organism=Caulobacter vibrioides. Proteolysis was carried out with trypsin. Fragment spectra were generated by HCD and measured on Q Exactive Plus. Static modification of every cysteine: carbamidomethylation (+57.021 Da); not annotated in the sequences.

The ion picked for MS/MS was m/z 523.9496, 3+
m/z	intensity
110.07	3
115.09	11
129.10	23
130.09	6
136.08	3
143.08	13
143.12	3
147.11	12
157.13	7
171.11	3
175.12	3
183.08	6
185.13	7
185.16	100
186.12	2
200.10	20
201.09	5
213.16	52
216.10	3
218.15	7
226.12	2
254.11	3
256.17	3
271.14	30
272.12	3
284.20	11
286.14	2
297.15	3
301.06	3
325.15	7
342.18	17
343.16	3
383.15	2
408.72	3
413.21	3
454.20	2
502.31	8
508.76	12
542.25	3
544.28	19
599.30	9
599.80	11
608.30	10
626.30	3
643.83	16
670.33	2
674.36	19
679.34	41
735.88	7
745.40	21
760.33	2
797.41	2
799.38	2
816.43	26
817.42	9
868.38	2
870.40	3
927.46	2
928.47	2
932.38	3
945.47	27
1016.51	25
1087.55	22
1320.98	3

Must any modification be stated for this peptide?
No reportable modification.

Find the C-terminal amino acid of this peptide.
Lysine, K.

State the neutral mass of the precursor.
The calculation (m/z − 1.00728) × 3 returns 1568.827 Da.

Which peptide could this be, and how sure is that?
VLAAQAAEAAGDRGAAK
Estimated confidence: firm

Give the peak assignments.
185.16 a2, 213.16 b2, 679.34 y15^2, 271.14 internal AAQ, 945.47 y10, 816.43 y9, 1016.51 y11, 129.10 y1-H2O, 1087.55 y12, 745.40 y8, 200.10 internal AQ, 544.28 y12^2, 674.36 y7, 342.18 internal AAQA, 643.83 y14^2, 143.08 internal AA, 508.76 y11^2, 147.11 y1, 599.80 y13-NH3^2, 284.20 b3, 115.09 internal AA-CO, 608.30 y13^2, 599.30 y13-H2O^2, 502.31 y5, 185.13 internal LA, 735.88 y16^2, 218.15 y2, 157.13 internal LA-CO, 130.09 y1-NH3, 183.08 internal AE-H2O, 201.09 internal AE, 272.12 internal AAE, 408.72 y9^2, 343.16 internal AAEA, 256.17 internal LAA, 254.11 internal AAE-H2O, 670.33 y15-H2O^2, 928.47 y10-H2O M+1, 927.46 y10-H2O

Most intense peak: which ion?
m/z 185.16 is assigned as a2, that is, the first 2 residues (VL), charge 1+, minus CO.

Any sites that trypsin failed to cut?
1 skipped, after R13.